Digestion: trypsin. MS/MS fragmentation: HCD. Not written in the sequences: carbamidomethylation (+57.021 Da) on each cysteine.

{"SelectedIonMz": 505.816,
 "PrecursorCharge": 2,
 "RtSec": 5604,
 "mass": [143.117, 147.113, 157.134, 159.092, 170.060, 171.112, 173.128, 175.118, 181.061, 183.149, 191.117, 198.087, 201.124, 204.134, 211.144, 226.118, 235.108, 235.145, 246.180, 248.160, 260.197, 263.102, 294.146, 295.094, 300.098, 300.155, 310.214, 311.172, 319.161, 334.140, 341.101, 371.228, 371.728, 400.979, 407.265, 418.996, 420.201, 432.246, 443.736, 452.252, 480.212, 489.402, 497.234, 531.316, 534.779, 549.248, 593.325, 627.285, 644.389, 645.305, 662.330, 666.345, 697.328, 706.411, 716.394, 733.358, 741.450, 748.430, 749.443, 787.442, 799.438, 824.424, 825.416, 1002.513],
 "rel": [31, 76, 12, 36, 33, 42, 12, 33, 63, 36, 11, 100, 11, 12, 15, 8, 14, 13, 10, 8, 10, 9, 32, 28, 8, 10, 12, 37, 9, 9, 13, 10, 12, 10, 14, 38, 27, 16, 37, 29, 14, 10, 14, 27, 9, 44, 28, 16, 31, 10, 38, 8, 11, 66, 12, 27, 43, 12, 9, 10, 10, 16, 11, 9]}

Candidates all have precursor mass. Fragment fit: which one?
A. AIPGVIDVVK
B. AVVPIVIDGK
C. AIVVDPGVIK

Best fit: B

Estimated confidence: very high, 99%
Fragment annotation:
147.113 y1
741.450 y7
171.112 b2
644.389 y6
143.117 a2
531.316 y5
432.246 y4
204.134 y2
310.214 int VPI
371.228 y7²⁺
319.161 y3